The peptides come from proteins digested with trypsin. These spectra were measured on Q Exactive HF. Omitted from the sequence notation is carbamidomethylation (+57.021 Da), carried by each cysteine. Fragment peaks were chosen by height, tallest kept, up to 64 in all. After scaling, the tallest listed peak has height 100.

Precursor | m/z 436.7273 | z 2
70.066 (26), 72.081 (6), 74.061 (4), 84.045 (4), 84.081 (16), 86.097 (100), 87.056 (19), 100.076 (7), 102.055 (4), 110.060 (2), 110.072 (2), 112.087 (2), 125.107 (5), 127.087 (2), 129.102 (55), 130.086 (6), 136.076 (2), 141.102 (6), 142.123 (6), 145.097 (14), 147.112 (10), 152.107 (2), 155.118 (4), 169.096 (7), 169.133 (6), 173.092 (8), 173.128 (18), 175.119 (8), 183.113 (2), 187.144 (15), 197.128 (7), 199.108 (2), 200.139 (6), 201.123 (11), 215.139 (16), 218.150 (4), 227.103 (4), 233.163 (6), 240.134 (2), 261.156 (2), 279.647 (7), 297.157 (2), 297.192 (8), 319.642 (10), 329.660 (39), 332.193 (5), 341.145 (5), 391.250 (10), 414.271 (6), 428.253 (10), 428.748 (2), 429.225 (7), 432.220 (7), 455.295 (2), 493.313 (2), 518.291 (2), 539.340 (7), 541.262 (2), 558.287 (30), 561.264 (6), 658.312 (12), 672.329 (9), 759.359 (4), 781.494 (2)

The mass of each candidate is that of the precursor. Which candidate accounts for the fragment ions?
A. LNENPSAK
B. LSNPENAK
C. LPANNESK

Choice B (LSNPENAK).

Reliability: 99%
Assigned peaks: 147.112 -> y1, 218.150 -> y2, 332.193 -> y3, 558.287 -> y5, 279.647 -> y5 2+, 672.329 -> y6, 759.359 -> y7, 201.123 -> b2, 541.262 -> b5, 129.102 -> y1-H2O, 130.086 -> y1-NH3, 200.139 -> y2-H2O, 183.113 -> b2-H2O, 297.157 -> b3-H2O, 173.128 -> a2, 341.145 -> internal-NPE, 70.066 -> immonium P, 84.045 -> immonium E-H2O, 84.081 -> immonium K-NH3, 86.097 -> immonium L/I, 87.056 -> immonium N, 102.055 -> immonium E